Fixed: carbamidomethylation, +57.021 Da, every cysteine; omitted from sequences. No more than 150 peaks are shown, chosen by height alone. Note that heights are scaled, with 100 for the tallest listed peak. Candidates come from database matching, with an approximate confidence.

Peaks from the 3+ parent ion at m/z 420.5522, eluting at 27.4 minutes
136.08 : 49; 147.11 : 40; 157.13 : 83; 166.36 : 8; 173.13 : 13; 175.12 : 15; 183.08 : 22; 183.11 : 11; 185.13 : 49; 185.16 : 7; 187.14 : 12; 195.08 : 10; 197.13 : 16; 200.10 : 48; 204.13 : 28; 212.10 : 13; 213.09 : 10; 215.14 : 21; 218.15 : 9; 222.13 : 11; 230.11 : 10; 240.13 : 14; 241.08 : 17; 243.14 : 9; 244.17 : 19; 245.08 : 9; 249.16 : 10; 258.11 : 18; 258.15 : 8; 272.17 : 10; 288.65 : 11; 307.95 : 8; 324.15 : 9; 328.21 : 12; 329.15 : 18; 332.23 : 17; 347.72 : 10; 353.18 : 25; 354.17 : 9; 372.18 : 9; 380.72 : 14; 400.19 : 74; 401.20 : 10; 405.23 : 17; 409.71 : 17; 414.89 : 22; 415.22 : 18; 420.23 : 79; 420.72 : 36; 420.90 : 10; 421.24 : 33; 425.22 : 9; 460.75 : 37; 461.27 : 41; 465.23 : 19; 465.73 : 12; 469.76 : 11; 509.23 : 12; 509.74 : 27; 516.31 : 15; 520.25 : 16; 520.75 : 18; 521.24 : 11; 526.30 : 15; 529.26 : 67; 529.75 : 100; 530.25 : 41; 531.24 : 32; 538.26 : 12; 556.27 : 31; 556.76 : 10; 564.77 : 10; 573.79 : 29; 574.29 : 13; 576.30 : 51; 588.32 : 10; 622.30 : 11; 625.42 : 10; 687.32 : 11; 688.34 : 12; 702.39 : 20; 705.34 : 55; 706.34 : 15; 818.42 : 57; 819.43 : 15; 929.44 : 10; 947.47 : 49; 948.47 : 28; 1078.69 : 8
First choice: LAQELEDEKGK
Reliability: 0.99
PTMs: none
Precursor error: -4.5 ppm
Matched intensity: 53%
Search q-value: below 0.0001
Protein match: Phosphoacetylglucosamine mutase (Pgm3, G3GTC9)
Stretches of unproven order: none
Peaks accounted for: 529.75 y9-NH3++; 157.13 a2+; 529.26 y9-H2O++; 818.42 y7+; 705.34 y6+; 576.30 y5+; 185.13 b2+; 947.47 y8+; 200.10 AQ internal; 530.25 y9-NH3++ 13C; 461.27 y4+; 147.11 y1+; 573.79 y10++; 204.13 y2+; 948.47 y8+ 13C; 353.18 y6++; 465.23 y8-H2O++; 258.11 QE internal; 520.75 b9-NH3++ 13C; 329.15 AQE internal; 409.71 y7++; 332.23 y3+; 520.25 b9-NH3++; 819.43 y7+ 13C; 706.34 y6+ 13C; 574.29 y10++ 13C; 538.26 y9++; 465.73 y8-H2O++ 13C; 288.65 y5++; 687.32 y6-H2O+; 222.13 y4-H2O++; 230.11 QE-CO internal; 929.44 y8-H2O+; 564.77 y10-H2O++; 372.18 ELE internal; 245.08 ED internal; 354.17 ELE-H2O internal

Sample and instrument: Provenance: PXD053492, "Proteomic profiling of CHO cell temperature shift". Sample organism: Cricetulus griseus. Experimental condition: strain: CHO-K1 (monoclonal antibody producing); material: cells; medium: SFM-II; treatment: temperature shift to 31 °C. The peptides result from digestion with trypsin. Acquisition details: instrument Orbitrap Eclipse, fragmentation HCD.